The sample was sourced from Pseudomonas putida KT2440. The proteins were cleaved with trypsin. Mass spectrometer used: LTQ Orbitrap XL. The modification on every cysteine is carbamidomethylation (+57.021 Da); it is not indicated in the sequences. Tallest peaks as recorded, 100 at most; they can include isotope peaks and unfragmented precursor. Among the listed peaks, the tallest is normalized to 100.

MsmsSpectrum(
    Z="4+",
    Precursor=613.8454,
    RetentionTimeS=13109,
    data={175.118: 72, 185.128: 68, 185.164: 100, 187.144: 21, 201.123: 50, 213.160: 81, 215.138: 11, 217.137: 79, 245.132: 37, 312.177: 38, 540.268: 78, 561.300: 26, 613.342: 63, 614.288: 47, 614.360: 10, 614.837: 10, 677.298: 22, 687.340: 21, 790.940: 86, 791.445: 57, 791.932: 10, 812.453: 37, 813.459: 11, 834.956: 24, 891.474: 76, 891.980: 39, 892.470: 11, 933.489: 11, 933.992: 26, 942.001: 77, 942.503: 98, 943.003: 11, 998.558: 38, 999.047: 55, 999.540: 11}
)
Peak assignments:
- 175.118: y1 +R
- 540.268: y4 +PHM
- 687.340: y5 +F
- 790.940: y13++
- 891.474: y15++ +NS
- 942.001: y16++ +T
- 998.558: y17++ +L
- 213.160: b2 +LV
- 933.489: y16-NH3++
- 185.164: a2
- 187.144: int. LT-CO
- 201.123: int. SI
- 215.138: int. LT
- 217.137: int. ML-CO
- 245.132: int. ML
- 791.445: y13++ iso1
- 891.980: y15++ iso1
- 942.503: y16++ iso1
- 943.003: y16++ iso2
Proposed peptides:
- LVMLLTNSPSIRDVILFPHMR [0.90]
Chemical formula: C111H186N30O28S2 | Calculated monoisotopic mass: 2451.3494 Da | Bonds covered: 8 of 20 | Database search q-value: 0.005 | Source protein: Lysine--tRNA ligase (lysS, Q88MS3) | Protein positions: 477-497 | Taxon: Pseudomonas putida | Order not fixed by the main ion series: L1-V2, M3-L4, N7-S8, P9-L16, P18-M20